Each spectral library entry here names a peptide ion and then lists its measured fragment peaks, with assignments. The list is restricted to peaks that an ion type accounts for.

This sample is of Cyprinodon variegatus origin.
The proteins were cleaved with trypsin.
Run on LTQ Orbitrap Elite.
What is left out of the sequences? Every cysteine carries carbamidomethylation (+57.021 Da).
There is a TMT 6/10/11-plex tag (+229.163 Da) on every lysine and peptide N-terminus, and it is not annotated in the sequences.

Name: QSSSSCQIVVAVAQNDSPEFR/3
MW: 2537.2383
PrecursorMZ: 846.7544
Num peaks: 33
101.071 13 Imm-Q
133.043 21 Imm-C(cam)
143.118 8 int. VA-CO
171.113 8 int. VA
175.119 20 y1
227.103 10 int. PE
230.170 39 cleaved tag
270.182 9 int. VVA
289.097 14 int. CQ
305.162 12 y2-NH3
322.188 28 y2
358.230 16 b1
531.255 23 y4-NH3
532.293 26 b3
548.284 17 y4
601.315 9 b4-H2O
618.287 9 y5-NH3
619.325 36 b4
635.316 48 y5
688.347 24 b5-H2O
706.357 50 b5
750.339 10 y6
864.383 9 y7
866.386 45 b6
966.447 18 a7
992.442 11 y8
994.445 100 b7
1063.475 35 y9
1107.528 29 b8
1162.552 11 y10
1206.589 15 b9
1233.580 39 y11
1332.644 20 y12
Probability correct: 99%